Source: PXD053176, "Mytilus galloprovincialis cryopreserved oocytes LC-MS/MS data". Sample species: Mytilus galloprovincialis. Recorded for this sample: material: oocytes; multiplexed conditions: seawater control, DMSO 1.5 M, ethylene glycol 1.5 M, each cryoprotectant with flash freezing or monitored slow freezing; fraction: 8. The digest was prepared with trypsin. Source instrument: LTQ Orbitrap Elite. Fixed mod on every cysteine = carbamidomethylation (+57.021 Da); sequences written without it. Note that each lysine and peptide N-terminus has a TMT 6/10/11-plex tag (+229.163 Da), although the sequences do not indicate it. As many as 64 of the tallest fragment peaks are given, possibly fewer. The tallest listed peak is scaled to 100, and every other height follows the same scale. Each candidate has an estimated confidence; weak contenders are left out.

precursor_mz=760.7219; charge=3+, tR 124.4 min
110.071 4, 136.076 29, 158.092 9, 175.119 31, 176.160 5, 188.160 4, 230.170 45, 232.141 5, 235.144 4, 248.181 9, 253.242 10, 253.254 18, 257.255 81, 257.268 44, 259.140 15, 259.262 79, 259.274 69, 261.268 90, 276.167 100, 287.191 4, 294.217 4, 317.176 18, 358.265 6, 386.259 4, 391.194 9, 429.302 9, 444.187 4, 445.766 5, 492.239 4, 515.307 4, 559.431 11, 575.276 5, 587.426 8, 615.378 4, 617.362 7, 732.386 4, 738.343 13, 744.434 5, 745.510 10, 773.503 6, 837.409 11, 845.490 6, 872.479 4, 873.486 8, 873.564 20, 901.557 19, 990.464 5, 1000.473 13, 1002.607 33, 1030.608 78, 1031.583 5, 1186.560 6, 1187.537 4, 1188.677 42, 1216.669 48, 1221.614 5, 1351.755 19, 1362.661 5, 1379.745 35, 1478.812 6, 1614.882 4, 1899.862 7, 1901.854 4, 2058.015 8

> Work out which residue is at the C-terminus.
R, arginine.

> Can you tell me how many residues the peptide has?
13 residues.

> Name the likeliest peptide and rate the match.
* KWQEWYVYM[Oxidation]TDTR	near certain, 99%

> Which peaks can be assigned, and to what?
175.119 y1; 276.167 y2; 391.194 y3; 492.239 y4; 587.426 b1; 294.217 b1^2+; 773.503 b2; 901.557 b3; 1030.608 b4; 1216.669 b5; 1379.745 b6; 1478.812 b7; 158.092 y1-NH3; 259.140 y2-NH3; 575.276 y5-CH4SO; 738.343 y6-CH4SO; 837.409 y7-CH4SO; 1000.473 y8-CH4SO; 559.431 a1; 745.510 a2; 873.564 a3; 1002.607 a4; 1351.755 a6; 444.187 int WQE; 136.076 immonium Y; 230.170 intact tag

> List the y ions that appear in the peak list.
y1, y2, y3 and y4.

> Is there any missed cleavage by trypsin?
The chain stayed uncut after K1, which makes 1.

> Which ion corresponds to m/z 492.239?
m/z 492.239 is identified as y4, representing the last 4 residues (TDTR), charge 1+.

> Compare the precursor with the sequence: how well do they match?
Compared with the calculated m/z (760.7223), the error amounts to -0.5 ppm.